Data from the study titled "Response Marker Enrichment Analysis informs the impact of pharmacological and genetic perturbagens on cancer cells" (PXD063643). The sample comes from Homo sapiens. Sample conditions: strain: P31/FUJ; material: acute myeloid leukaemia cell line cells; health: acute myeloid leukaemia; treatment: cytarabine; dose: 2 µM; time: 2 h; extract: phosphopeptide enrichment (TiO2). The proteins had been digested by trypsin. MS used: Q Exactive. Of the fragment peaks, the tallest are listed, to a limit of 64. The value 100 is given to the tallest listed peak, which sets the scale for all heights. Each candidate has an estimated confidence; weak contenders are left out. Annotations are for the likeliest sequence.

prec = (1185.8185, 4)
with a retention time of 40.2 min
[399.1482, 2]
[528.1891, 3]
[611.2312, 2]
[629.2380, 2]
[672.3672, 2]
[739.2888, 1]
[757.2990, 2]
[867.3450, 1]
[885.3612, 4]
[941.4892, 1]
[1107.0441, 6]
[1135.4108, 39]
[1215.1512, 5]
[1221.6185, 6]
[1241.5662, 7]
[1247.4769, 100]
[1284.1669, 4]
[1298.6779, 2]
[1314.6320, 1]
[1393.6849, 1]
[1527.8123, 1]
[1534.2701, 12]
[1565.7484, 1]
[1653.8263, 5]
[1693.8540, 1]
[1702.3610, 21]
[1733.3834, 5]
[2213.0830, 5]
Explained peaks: none made
Call: none found
Measured neutral mass: 4739.245 Da